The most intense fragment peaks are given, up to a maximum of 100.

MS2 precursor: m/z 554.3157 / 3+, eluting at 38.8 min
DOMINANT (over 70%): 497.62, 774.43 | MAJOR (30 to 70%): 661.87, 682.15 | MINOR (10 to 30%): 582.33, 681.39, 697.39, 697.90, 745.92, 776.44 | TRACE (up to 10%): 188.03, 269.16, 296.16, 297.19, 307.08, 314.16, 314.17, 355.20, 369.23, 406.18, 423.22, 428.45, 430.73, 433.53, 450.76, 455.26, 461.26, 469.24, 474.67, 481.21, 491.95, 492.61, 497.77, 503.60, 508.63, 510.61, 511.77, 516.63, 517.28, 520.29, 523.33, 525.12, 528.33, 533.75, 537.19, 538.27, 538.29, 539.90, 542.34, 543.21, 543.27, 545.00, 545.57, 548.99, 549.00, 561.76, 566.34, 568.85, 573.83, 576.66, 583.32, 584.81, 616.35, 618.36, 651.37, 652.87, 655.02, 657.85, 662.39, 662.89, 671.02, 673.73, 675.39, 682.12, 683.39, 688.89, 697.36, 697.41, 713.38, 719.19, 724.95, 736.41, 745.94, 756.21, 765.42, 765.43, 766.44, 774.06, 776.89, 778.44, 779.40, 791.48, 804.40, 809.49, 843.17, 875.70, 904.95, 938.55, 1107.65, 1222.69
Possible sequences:
- IGPASQGLQKVLEALH - 0.99
Modifications: none
Chemical formula: C74H125N21O22
Monoisotopic mass: 1659.9308 Da
Precursor mass error: -3.3 ppm
Intensity explained: 41%
Backbone bonds with an ion: 11 of 15
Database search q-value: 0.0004
Protein: Carbonic anhydrase 2 (Ca2, P00920)
Protein's organism: Mus musculus
Measured neutral mass: 1659.925 Da
Residues whose order the peaks leave open: G7-Q9, E13-A14, L15-H16
Matched peaks:
269.16,y2
469.24,y4
582.33,y5
681.39,y6
809.49,y7
1107.65,y10
618.36,y11++
661.87,y12++
697.39,y13++
745.92,y14++
497.62,y14+++
774.43,y15++
791.48,y7-H2O
688.89,y13-NH3++
765.43,y15-H2O++
652.87,b13-NH3++
296.16,int(LEA-H2O)
314.17,int(LEA)

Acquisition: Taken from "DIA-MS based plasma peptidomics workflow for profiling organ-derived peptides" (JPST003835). The specimen is from Mus musculus. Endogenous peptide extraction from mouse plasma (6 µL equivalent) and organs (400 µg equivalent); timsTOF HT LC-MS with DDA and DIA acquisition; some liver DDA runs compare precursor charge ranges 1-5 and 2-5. Conditions of this sample: material: cerebellum; extract: endogenous peptide extract. The experiment did not involve protease digestion of the sample. Run on timsTOF HT.